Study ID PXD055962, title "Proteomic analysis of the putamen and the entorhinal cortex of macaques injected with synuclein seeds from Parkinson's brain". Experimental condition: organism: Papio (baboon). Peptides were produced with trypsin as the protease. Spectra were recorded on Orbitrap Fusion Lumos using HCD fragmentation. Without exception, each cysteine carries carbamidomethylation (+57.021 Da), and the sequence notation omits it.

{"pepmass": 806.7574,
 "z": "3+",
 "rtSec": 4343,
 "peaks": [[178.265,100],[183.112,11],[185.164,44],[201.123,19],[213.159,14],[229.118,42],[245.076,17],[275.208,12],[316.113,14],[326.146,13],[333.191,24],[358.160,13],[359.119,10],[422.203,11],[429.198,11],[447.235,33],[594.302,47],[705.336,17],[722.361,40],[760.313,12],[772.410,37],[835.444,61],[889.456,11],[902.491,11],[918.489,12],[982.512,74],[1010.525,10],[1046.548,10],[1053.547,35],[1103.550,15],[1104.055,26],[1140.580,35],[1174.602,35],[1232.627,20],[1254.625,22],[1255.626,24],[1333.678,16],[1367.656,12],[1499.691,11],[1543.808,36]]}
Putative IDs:
1. VLGEEISFPLTGCLGQVVEDKK (90%)
Chemical formula: C107H176N26O35S
Theoretical neutral mass: 2417.2512 Da
Explained intensity: 27%
Bonds covered: 8 of 21
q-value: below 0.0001
Protein match: Phosphodiesterase (PDE2A, A0A2I3MVC2)
Position in protein: 284-305
Peaks accounted for: 275.208 [y2] | 902.491 [y8] | 1232.627 [y11] | 1333.678 [y12] | 1543.808 [y14] | 772.410 [y14^2] | 889.456 [y16^2] | 1010.525 [y18^2] | 1103.550 [y20^2] | 213.159 [b2] | 185.164 [a2] | 316.113 [GEE internal] | 429.198 [LGEE internal] | 1104.055 [y20^2+i]